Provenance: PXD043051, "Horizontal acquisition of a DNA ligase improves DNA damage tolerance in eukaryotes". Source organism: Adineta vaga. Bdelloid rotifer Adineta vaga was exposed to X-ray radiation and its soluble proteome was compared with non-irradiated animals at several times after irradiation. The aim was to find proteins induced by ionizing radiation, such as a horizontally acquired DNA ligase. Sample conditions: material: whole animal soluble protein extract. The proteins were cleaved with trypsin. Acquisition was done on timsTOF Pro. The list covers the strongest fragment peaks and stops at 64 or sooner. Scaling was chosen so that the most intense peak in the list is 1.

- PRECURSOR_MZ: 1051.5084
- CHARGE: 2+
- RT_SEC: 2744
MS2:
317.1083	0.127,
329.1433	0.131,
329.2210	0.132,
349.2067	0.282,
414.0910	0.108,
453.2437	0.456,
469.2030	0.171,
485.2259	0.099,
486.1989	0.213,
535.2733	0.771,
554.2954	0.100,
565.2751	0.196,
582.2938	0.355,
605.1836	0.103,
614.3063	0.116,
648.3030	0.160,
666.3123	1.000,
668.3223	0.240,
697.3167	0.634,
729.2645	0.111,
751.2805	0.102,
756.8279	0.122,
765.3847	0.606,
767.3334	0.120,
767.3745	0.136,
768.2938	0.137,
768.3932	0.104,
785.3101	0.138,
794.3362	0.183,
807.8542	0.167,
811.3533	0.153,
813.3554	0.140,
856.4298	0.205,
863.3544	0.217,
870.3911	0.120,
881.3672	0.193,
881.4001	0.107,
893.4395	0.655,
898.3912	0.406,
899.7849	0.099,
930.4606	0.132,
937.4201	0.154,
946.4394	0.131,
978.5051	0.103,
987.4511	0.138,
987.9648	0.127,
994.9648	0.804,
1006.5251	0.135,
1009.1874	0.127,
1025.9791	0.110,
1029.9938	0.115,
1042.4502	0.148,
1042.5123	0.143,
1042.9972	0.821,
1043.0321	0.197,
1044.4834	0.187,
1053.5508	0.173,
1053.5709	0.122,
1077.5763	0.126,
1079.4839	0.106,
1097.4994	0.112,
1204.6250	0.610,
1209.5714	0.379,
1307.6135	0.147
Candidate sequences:
  IPNQEDNSPTIQVM(ox)GE(me)TAK (moderate)
Observed mass: 2101.002 Da
Peak annotations:
mz,ion
666.3123,y6
1042.9972,prec-NH3 2+
994.9648,y18 2+
893.4395,y8
697.3167,b6
1204.6250,y11
765.3847,y7
453.2437,b4
898.3912,b8
1209.5714,b11
582.2938,b5
881.3672,b8-NH3
794.3362,b7-NH3
469.2030,internal-PNQE
648.3030,y6-H2O
811.3533,b7
1042.5123,prec-H2O 2+
1006.5251,y9
946.4394,y17 2+
317.1083,internal-DNS
870.3911,a8
554.2954,y10 2+